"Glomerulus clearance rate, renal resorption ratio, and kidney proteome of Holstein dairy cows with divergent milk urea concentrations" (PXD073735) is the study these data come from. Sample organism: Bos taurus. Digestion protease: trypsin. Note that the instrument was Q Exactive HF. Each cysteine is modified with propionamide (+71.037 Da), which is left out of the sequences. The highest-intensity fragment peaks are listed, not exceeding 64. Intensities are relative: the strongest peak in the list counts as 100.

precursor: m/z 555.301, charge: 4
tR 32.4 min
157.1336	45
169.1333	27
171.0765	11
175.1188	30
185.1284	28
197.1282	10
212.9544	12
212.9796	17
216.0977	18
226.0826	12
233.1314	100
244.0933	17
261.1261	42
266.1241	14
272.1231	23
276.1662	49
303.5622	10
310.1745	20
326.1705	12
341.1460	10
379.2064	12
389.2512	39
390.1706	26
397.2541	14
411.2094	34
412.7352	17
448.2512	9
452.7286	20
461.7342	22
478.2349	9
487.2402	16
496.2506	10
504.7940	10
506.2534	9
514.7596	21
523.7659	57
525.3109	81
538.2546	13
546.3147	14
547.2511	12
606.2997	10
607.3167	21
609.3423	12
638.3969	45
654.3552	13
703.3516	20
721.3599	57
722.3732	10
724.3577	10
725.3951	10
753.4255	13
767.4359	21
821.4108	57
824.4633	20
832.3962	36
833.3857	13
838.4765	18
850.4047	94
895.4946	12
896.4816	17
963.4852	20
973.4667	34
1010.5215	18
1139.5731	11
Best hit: LASQAKPAAVAAENEEIGAHIK
ID confidence: high, 90%
Next best: -
Modifications: none; Chemical formula: C96H160N28O32; Monoisotopic mass: 2217.1753 Da; Matched intensity: 20%; Bond coverage: 10 of 21; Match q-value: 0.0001; Species: Bos taurus
Ion assignments: {"a_2": 157.1336, "b_2": 185.1284, "y_3": 397.2541, "b_11^2+": 504.7940, "y_5": 525.3109, "y_6": 638.3969, "b_8": 767.4359, "b_9": 838.4765, "y_8": 896.4816, "y_9": 1010.5215, "y_10": 1139.5731}